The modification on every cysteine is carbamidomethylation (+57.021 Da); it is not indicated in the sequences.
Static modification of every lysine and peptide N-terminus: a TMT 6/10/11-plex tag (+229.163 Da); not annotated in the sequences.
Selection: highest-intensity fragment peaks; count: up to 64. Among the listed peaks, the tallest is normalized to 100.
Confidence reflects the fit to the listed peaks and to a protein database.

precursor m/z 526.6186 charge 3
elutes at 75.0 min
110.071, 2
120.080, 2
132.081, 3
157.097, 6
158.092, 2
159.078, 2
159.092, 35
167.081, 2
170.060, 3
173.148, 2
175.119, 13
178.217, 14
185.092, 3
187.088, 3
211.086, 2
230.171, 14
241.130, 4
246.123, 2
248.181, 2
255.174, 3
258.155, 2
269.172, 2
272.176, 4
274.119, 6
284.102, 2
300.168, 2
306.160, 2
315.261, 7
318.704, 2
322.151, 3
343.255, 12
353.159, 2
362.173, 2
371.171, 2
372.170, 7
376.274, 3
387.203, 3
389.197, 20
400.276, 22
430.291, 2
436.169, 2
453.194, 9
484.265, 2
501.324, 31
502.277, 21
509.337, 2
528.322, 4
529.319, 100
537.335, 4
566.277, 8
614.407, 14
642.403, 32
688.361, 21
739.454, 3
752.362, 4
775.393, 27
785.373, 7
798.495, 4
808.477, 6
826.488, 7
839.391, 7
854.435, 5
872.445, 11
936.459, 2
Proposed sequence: LGELPSWIM(ox)MR
Match probability: 75%
Not ruled out: LGELPSWIMM(ox)R 25%
The peaks do not settle the modification site.
Organism: Mus musculus
Observed mass: 1576.834 Da
Identified fragments, assuming the first:
internal-PS-CO	157.097
y1-NH3	158.092
imm(W)	159.092
internal-PS-H2O	167.081
y1	175.119
internal-PS	185.092
cleaved tag	230.171
internal-SW-CO	246.123
internal-SW	274.119
y2	306.160
a1	315.261
b1	343.255
internal-PSW-H2O	353.159
internal-PSW	371.171
internal-SWI	387.203
y3-CH4SO	389.197
b2	400.276
y3-NH3	436.169
y3	453.194
a3	501.324
b3	529.319
y4	566.277
a4	614.407
b4	642.403
y5-CH4SO	688.361
b5	739.454
y5	752.362
y6-CH4SO	775.393
a6	798.495
b6-H2O	808.477
b6	826.488
y6	839.391
y7-CH4SO	872.445

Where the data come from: In terms of species, the sample is from Mus musculus. Sample conditions: run type: fraction series; material: soleus muscle. Proteins were subjected to digestion with trypsin. The fragmentation method was HCD, and the measurements were made on LTQ Orbitrap Elite.